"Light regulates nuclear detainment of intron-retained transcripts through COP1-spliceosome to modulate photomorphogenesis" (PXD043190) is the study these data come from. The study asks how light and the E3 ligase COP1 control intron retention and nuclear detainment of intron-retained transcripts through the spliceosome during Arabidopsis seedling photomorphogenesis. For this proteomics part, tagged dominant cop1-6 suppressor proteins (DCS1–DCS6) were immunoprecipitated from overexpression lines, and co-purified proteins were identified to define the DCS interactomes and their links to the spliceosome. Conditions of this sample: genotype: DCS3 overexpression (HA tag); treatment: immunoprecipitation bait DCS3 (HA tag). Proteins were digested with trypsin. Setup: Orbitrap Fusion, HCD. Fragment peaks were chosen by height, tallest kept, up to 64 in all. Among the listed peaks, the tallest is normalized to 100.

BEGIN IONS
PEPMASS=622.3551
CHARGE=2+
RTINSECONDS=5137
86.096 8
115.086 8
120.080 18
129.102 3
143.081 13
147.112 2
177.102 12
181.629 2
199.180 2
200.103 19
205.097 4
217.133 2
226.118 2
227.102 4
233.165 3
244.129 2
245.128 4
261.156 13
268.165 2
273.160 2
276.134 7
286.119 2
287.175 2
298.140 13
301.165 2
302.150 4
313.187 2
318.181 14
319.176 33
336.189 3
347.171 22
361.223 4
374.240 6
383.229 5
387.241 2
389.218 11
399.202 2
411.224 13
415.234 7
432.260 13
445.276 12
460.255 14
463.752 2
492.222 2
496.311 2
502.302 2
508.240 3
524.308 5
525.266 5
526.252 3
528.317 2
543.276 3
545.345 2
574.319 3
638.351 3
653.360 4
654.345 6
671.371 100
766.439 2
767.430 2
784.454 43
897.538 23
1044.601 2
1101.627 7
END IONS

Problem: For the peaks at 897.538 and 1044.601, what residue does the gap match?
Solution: The spacing comes out at 147.063. That corresponds to phenylalanine (F), residue mass 147.068.

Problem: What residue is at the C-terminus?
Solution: K = lysine.

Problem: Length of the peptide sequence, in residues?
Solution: Residue count: 12.

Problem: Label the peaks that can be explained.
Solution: [(147.11, "y1+ +K"), (261.16, "y2+ +N"), (374.24, "y3+ +L"), (445.28, "y4+ +A"), (574.32, "y5+ +E"), (671.37, "y6+ +P"), (336.19, "y6++"), (784.45, "y7+ +I"), (897.54, "y8+ +I"), (1044.60, "y9+ +F"), (1101.63, "y10+ +G"), (143.08, "b2+ +AA"), (200.10, "b3+ +G"), (347.17, "b4+ +F"), (460.26, "b5+ +I"), (129.10, "y1-H2O+"), (244.13, "y2-NH3+"), (653.36, "y6-H2O+"), (654.35, "y6-NH3+"), (766.44, "y7-H2O+"), (767.43, "y7-NH3+"), (115.09, "a2+"), (319.18, "a4+"), (432.26, "a5+"), (177.10, "int. GF-CO"), (205.10, "int. GF"), (227.10, "int. PE"), (276.13, "int. AGF"), (298.14, "int. PEA"), (318.18, "int. GFI"), (389.22, "int. AGFI"), (411.22, "int. IPEA"), (525.27, "int. PEALN"), (86.10, "L/I immonium"), (120.08, "F immonium")]

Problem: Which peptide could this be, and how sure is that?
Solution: AAGFIIPEALNK
Confidence: confident, 99%
Could also be: none in contention

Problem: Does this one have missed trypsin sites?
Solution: Missed cleavages: none.

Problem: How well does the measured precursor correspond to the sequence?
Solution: The error is -1.3 ppm, given a calculated m/z of 622.3559.

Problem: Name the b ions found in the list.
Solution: b2, b3, b4 and b5.